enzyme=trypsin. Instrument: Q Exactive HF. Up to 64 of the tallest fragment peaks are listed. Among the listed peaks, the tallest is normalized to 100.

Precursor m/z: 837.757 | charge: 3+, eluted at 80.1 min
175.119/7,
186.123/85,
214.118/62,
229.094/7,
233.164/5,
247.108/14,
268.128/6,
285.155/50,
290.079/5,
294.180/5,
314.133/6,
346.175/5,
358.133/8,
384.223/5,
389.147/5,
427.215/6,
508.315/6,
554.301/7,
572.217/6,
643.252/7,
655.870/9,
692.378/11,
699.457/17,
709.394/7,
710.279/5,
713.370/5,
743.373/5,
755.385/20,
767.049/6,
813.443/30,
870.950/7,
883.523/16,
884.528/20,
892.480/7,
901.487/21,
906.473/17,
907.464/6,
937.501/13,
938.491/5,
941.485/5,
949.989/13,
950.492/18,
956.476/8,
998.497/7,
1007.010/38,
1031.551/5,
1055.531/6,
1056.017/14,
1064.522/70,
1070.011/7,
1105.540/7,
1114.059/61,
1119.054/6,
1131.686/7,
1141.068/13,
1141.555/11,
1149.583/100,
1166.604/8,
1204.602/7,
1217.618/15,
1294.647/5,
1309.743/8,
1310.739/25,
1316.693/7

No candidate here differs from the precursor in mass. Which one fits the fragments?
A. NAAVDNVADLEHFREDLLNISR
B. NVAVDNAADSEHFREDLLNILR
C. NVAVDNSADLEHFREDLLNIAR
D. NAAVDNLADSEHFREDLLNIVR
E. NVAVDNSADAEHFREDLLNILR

C
b and y ions that find a matching peak: 1 for A, 9 for B, 14 for C, 2 for D and 12 for E.

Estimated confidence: secure
Peak assignments: 175.119 y1 | 186.123 a2 | 214.118 b2 | 268.128 b3-NH3 | 285.155 b3 | 384.223 b4 | 692.378 y11++ | 699.457 y6 | 813.443 y13++ | 870.950 y14++ | 906.473 y15++ | 941.485 y16-NH3++ | 949.989 y16++ | 950.492 y16++ M+1 | 998.497 y17-NH3++ | 1007.010 y17++ | 1055.531 y18-H2O++ | 1056.017 y18-NH3++ | 1064.522 y18++ | 1105.540 y19-NH3++ | 1114.059 y19++ | 1141.068 y20-NH3++ | 1149.583 y20++